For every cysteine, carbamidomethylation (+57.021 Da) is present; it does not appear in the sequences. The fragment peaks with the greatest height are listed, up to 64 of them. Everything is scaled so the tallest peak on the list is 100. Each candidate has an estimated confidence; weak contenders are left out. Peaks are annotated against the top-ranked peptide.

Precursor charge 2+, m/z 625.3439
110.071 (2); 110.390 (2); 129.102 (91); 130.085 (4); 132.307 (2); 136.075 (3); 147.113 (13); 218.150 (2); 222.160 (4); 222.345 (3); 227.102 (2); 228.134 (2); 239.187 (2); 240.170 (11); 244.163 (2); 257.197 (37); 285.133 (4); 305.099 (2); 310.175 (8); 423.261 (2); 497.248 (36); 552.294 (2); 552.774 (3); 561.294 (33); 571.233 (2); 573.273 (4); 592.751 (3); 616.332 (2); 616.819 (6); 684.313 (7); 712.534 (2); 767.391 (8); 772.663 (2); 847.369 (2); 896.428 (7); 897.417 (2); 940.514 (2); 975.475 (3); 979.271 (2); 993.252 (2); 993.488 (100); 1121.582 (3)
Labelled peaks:
ion	m/z
y9	993.488
y1-H2O	129.102
b2	257.197
y9²⁺	497.248
y10²⁺	561.294
y1	147.113
b2-NH3	240.170
y2	310.175
y7	767.391
y8	896.428
y1-NH3	130.085
y10	1121.582
y9-H2O	975.475
immonium Y	136.075
y10-NH3²⁺	552.774
PEGSAE internal	571.233
b9	940.514
PE internal	227.102
b2-H2O	239.187
p-H2O²⁺	616.332
y4	552.294
y3	423.261
Putative peptide: KKPEGSAELYK 0.99
PTMs: none; Backbone bonds with an ion: 8 of 10; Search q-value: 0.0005; Protein: Apolipophorin (PSYICH_LOCUS3168, A0A9P0CET2); Position in protein: 3257-3267; Taxon: Psylliodes chrysocephalus; Observed mass: 1248.673 Da; Order not shown by the fragments: G5-A7

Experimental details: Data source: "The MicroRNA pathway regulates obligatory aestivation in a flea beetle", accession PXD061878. The sample was prepared from Psylliodes chrysocephalus. Sample details: material: whole body, adult females (pool of 4). The peptides result from digestion with trypsin. The fragmentation method was HCD, and the measurements were made on Q Exactive.